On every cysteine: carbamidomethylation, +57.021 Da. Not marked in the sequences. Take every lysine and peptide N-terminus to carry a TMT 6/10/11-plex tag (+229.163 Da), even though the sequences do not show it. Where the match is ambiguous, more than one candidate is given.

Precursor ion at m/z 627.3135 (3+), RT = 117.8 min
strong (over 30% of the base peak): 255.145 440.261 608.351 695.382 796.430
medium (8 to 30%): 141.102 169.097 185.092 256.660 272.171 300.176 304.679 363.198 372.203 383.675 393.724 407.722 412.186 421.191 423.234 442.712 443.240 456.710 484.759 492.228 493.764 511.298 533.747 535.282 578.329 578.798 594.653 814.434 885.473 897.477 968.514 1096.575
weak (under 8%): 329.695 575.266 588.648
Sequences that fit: {"RGS[Phospho]SSGAATTSPAPAPR": "fairly high, 85%", "RGSS[Phospho]SGAATTSPAPAPR": "very low, 10%"}
PTMs: phosphorylation on S3 | Formula: C71[13C]4H128N24[15N]O29P | Calculated mass: 1878.9152 Da | Error: +1.8 ppm | Matched intensity: 87% | Bonds covered: 10 of 16 | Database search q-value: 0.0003 | Protein's organism: Chlamydomonas reinhardtii | Order taken from the database: R1-S5, P14-A15, P16-R17
Interpreted peaks for the first candidate: 608.351: y_6 | 440.261: y_4 | 695.382: y_7 | 796.430: y_8 | 255.145: y_2-NH3 | 456.710: b_7^2+ | 897.477: y_9 | 256.660: b_3-H3PO4^2+ | 412.186: b_6-H2O^2+ | 968.514: y_10 | 407.722: b_7-H3PO4^2+ | 484.759: y_10^2+ | 511.298: y_5 | 443.240: b_8-H3PO4^2+ | 169.097: PA internal | 300.176: b_4-H3PO4^2+ | 383.675: b_5-H2O^2+ | 533.747: b_9-H2O^2+ | 493.764: b_9-H3PO4^2+ | 141.102: PA-CO internal | 492.228: b_8^2+ | 272.171: y_2 | 372.203: b_6-H3PO4^2+ | 423.234: y_4-NH3 | 421.191: b_6^2+ | 185.092: SP internal | 1096.575: y_12 | 594.653: parent-H3PO4^3+ | 814.434: b_7-H3PO4 | 885.473: b_8-H3PO4 | 304.679: y_6^2+

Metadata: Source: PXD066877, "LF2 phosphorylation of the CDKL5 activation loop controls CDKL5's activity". Sample origin: Chlamydomonas reinhardtii. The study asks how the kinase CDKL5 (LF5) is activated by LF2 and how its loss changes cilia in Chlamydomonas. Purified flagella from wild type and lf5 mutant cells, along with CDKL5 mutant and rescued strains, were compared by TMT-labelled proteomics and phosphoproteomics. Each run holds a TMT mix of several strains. Sample details: method: TMT 6-plex, Q Exactive Plus. Protease: trypsin. Precursors were fragmented using HCD.